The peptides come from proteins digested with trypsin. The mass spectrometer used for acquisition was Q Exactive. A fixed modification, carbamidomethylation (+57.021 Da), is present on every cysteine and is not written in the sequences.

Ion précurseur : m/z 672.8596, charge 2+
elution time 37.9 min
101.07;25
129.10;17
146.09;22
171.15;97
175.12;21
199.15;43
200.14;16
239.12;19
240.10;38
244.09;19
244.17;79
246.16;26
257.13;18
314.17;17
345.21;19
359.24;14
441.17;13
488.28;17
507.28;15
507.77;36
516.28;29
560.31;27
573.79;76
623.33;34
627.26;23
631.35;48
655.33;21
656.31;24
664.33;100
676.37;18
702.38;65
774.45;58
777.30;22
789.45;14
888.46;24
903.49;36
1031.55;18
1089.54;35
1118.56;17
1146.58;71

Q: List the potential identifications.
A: VVDQETGKEIAR (secure, 99%)

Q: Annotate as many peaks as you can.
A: 175.12 (y1) | 246.16 (y2) | 359.24 (y3) | 488.28 (y4) | 774.45 (y7) | 903.49 (y8) | 1031.55 (y9) | 516.28 (y9++) | 1146.58 (y10) | 573.79 (y10++) | 623.33 (y11++) | 199.15 (b2) | 314.17 (b3) | 507.28 (y9-H2O++) | 507.77 (y9-NH3++) | 171.15 (a2) | 244.09 (int. DQ) | 101.07 (imm Q)

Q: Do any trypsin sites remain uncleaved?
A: After K8; 1 in total.